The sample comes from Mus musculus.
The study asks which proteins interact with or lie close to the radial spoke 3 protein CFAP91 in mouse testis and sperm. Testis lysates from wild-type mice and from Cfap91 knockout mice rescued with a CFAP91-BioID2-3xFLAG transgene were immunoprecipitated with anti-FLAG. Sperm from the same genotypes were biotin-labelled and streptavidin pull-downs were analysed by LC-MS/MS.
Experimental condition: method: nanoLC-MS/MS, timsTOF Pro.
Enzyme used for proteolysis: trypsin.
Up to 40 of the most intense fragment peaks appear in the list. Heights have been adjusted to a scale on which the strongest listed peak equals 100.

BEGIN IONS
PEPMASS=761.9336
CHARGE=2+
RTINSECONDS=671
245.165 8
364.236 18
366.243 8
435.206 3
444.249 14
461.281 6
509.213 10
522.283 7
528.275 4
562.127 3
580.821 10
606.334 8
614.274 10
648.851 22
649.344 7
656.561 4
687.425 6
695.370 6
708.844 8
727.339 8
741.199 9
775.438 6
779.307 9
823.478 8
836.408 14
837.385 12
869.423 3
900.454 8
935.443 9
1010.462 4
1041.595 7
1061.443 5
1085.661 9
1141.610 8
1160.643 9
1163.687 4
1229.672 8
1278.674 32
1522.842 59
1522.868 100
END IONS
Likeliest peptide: LLHPIIPEQSTFK
Confidence: 0.99
Other possibilities: n/a
Mods: none
Monoisotopic mass: 1521.8555 Da
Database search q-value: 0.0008
From protein: Protein SGT1 homolog (Sugt1, Q9CX34)
Residues: 195-207
Taxon: Mus musculus
Neutral mass: 1521.853 Da
Residues the ladder does not order: P7-Q9, S10-T11, F12-K13
Interpreted peaks: b3 = 364.236; b4 = 461.281; b11-18^2 = 606.334; y11^2 = 648.851; y7 = 836.408; b9 = 1041.595; y10-18 = 1141.610; b11 = 1229.672; y11-18 = 1278.674; precursor = 1522.842